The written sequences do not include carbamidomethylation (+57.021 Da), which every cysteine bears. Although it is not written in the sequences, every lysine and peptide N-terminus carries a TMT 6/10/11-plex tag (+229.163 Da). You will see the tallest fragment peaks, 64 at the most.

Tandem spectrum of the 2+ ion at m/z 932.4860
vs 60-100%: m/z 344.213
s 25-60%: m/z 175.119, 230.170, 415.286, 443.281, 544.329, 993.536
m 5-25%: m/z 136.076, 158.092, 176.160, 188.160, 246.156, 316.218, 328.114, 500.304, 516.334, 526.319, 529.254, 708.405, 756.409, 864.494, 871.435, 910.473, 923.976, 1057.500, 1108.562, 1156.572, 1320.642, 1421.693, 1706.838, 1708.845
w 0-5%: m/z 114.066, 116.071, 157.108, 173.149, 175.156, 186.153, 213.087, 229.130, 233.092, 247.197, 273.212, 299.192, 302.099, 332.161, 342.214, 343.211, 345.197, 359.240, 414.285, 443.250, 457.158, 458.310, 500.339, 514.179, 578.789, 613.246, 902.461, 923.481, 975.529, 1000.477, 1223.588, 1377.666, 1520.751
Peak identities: 175.119 = y1 +R, 246.156 = y2 +A, 359.240 = y3 +I, 458.310 = y4 +V, 708.405 = y6 +YS, 864.494 = y8 +GV, 993.536 = y9 +E, 1108.562 = y10 +D, 1223.588 = y11 +D, 1320.642 = y12 +P, 1421.693 = y13 +T, 1520.751 = y14 +V, 344.213 = b1 +N, 443.281 = b2 +V, 544.329 = b3 +T, 756.409 = b5 +PD, 871.435 = b6 +D, 1000.477 = b7 +E, 1057.500 = b8 +G, 1156.572 = b9 +V, 157.108 = y1-H2O, 158.092 = y1-NH3, 229.130 = y2-NH3, 342.214 = y3-NH3, 975.529 = y9-H2O, 526.319 = b3-H2O, 316.218 = a1, 415.286 = a2, 516.334 = a3, 923.481 = p-H2O++, 923.976 = p-NH3++, 213.087 = int. PD, 302.099 = int. DEG, 328.114 = int. PDD, 457.158 = int. PDDE, 514.179 = int. PDDEG, 613.246 = int. PDDEGV, 136.076 = imm(Y), 230.170 = whole tag
Matches:
1. NVTPDDEGVYSVIAR (confidence 99%)
Modifications: only the fixed ones
Calculated mass: 1862.9577 Da
Precursor mass error: -0.1 ppm
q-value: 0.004
Protein match: Titin (Ttn, A2ASS6)
Residues: 9782-9796
Precursor neutral mass: 1862.957 Da
Specificity: one end was not made by the enzyme

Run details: Sample organism: Mus musculus. The sample: strain: C57BL/6 background; material: tibialis anterior muscle; health: mixed: healthy and Duchenne muscular dystrophy models; time: 16 weeks of age; multiplexed genotypes: wild type, mdx, mdx52 (3 mice each); fraction: IEF fraction 15. Cleavage enzyme: trypsin. These are HCD spectra acquired on Q Exactive.